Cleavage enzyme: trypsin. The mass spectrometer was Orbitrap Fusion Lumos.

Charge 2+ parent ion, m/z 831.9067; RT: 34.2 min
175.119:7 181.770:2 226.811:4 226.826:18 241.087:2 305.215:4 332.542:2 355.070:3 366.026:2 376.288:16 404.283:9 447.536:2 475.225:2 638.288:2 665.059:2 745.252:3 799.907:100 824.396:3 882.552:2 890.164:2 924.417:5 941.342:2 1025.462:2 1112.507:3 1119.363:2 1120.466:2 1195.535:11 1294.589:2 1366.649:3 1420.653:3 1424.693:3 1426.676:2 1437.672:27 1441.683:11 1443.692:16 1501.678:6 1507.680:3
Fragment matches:
175.119: y1
305.215: whole tag
376.288: a1
404.283: b1
475.225: y4
638.288: y5
799.907: parent-CH4SO^2
924.417: y8
1025.462: y9
1112.507: y10
1195.535: y11-CH4SO
1424.693: b11-CH4SO
Possible peptides: {"(+304.21)-VM(+15.99)STGQTYNADR": "firm, 99%"}
Chemical formula: C62[13C]7H112N18[15N]2O25S | Theoretical neutral mass: 1661.8004 Da | Mass error: -0.9 ppm | Backbone bonds with an ion: 7 of 11 | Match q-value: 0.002 | Order taken from the database: G5-T7, N9-D11